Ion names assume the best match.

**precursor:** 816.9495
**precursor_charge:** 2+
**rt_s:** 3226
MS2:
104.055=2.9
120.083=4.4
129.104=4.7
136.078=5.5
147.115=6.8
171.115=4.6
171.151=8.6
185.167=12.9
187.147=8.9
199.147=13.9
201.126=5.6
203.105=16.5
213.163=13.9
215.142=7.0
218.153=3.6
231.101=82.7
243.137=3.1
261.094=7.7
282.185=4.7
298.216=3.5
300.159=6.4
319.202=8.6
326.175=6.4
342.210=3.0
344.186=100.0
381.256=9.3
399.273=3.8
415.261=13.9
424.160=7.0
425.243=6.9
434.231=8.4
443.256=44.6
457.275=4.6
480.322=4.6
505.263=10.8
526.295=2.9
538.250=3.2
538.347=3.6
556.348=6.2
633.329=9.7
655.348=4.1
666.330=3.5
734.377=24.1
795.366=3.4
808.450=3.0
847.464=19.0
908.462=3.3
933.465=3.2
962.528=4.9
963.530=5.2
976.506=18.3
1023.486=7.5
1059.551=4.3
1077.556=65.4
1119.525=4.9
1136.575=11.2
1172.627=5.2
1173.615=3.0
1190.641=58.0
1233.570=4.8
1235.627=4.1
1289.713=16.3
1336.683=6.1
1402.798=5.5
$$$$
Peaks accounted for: y1 147.115; y2 218.153; y3 319.202; y4 434.231; y6 633.329; y7 734.377; y8 847.464; y9 976.506; y10 1077.556; y11 1190.641; y12 1289.713; y13 1402.798; b2 231.101; b3 344.186; b4 443.256; y1-18 129.104; y2-17 201.126; y10-18 1059.551; y11-18 1172.627; y11-17 1173.615; b3-18 326.175; b4-18 425.243; a2 203.105; a4 415.261; int(LV-28) 185.167; int(IT-28) 187.147; int(LV) 213.163; int(IT) 215.142; int(EL) 243.137; int(ITEL) 457.275
Plausible peptides:
* TELVITELTQADTAK [almost certain]
Mods: none
Elemental formula: C70H121N17O27
Theoretical neutral mass: 1631.8618 Da
Precursor error: +13.9 ppm
Bond coverage: 12 of 14
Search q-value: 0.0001
Organism: Leuconostoc gasicomitatum
Order not shown by the fragments: T1-E2, Q10-A11
Probably co-isolated: VVVTVLDIEQYNNK, charge 2, m/z 817.46; its peaks: b2 199.147; b3 298.216; y5 666.330; y7 908.462; y8 1023.486; y9 1136.575; y11 1336.683

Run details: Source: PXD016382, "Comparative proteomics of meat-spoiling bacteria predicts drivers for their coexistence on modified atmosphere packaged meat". Sample conditions: material: bacterial cells; medium: meat simulation medium; time: exponential growth phase. The protease here was trypsin. The spectra come from Q Exactive HF-X, and fragmentation was by HCD.